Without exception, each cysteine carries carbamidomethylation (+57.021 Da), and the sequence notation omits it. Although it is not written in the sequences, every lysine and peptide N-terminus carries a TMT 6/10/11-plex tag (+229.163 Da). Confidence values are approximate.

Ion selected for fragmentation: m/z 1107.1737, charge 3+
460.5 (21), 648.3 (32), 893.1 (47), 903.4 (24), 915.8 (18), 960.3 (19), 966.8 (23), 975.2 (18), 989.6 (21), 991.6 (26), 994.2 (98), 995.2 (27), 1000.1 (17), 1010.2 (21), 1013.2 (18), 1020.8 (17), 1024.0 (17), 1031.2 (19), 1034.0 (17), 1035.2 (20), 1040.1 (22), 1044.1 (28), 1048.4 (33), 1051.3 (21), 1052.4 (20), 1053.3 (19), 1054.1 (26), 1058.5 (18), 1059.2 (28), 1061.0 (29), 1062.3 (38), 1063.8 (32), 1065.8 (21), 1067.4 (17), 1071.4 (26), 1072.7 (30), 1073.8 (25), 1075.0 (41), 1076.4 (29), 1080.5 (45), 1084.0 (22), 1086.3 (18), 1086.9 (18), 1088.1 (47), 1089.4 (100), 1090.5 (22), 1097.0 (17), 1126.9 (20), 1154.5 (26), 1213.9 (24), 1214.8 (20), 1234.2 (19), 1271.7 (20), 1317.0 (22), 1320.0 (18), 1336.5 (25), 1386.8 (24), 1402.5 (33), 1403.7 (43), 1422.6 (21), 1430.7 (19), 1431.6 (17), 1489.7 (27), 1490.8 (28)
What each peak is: {"648.3": "y(6)", "893.1": "y(9) +GGM", "994.2": "y(10) +T", "915.8": "y(19)++", "1088.1": "y(23)++", "1402.5": "b(13)", "1489.7": "b(14) +S", "1013.2": "b(20)++", "1213.9": "b(24)++", "1336.5": "b(27)++ +GGM", "1430.7": "b(29)++ +GM", "1071.4": "b(9)-NH3", "1154.5": "b(23)-H2O++", "995.2": "y(10) iso1", "1490.8": "b(14) iso1"}
Likeliest peptide: IGSSNM(ox)GPVGSGISGGMGSM(ox)NSVTGGMGMGLDR
Probability: 0.30
Other candidates: IGSSNMGPVGSGISGGM(ox)GSM(ox)NSVTGGMGMGLDR, probability 0.30; IGSSNM(ox)GPVGSGISGGM(ox)GSMNSVTGGMGMGLDR, probability 0.25; none of these, probability 0.15
Organism: Homo sapiens

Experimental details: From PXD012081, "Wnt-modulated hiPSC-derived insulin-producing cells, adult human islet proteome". Source species: Homo sapiens. Experimental condition: run type: fraction series; material: hiPSC-derived pancreatic endocrine cells and adult pancreatic islets (mixed in TMT pool); extract: basic pH reversed-phase peptide fraction. Digestion enzyme: trypsin. Which instrument and fragmentation? Orbitrap Fusion and CID. Fragment tolerance: 0.5 m/z.